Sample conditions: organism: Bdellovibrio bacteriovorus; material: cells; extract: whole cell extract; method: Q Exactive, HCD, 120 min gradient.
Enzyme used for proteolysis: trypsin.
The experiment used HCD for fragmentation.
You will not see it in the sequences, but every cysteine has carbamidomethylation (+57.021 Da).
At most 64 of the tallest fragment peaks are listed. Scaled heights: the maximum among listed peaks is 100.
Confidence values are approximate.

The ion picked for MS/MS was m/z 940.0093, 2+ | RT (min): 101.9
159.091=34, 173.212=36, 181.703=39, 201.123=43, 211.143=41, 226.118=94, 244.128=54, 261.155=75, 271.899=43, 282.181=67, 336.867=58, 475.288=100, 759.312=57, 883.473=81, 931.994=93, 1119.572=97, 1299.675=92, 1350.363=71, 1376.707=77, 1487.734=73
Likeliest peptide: IPALNAHSESVWVTLNK - 0.90
Modified residues: none
Chemical formula: C85H135N23O25
Calculated mass: 1877.9999 Da
Mass error: +2.2 ppm
Share of listed intensity explained: 52%
Backbone bonds with an ion: 7 of 16
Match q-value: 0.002
Protein: Aspartate-semialdehyde dehydrogenase (asd, Q6MQI2)
Position in protein: 228-244
Organism: Bdellovibrio bacteriovorus
Residues whose order the peaks leave open: L4-A6, H7-V11, W12-V13, T14-L15, N16-K17
Fragment matches:
159.091=34 <imm W>, 173.212=36 <?>, 181.703=39 <?>, 201.123=43 <internal VT>, 211.143=41 <b2>, 226.118=94 <?>, 244.128=54 <y2-NH3>, 261.155=75 <y2>, 271.899=43 <?>, 282.181=67 <b3>, 336.867=58 <?>, 475.288=100 <y4>, 759.312=57 <?>, 883.473=81 <y16++>, 931.994=93 <?>, 1119.572=97 <b11>, 1299.675=92 <y11>, 1350.363=71 <?>, 1376.707=77 <?>, 1487.734=73 <?>